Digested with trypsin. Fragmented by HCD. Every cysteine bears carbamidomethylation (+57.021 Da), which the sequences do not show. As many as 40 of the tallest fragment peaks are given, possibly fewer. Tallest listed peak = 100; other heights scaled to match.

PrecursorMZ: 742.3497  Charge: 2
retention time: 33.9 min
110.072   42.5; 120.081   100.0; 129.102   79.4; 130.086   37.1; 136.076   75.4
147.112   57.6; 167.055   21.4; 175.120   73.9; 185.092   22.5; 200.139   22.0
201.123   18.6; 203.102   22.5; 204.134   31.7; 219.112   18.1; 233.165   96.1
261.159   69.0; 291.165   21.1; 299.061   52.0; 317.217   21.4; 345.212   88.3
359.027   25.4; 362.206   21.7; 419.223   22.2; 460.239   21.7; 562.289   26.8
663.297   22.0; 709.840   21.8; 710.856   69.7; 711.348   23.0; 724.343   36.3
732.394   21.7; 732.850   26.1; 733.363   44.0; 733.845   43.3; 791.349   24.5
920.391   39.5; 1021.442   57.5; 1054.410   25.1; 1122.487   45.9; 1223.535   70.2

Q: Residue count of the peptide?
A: Number of residues: 13.

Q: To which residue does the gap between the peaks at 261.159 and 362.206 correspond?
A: The step is 101.047; threonine (T) has residue mass 101.048 and matches it.

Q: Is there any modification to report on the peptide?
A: None to report.

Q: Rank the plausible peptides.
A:
#1 LFTTTEQDEQGSK 0.99

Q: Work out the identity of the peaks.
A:
147.112 → y_1
291.165 → y_3
419.223 → y_4
663.297 → y_6
791.349 → y_7
920.391 → y_8
1021.442 → y_9
1122.487 → y_10
1223.535 → y_11
261.159 → b_2
362.206 → b_3
129.102 → y_1-H2O
130.086 → y_1-NH3
233.165 → a_2
185.092 → int(TT-H2O)
203.102 → int(TT)
120.081 → imm(F)

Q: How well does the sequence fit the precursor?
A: Error in ppm: +0.7 (calculated m/z 742.3492).

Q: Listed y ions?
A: y1, y3, y4, y6, y7, y8, y9, y10 and y11.

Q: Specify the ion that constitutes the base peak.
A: The annotation at m/z 120.081 is imm(F), which stands for the immonium ion of phenylalanine.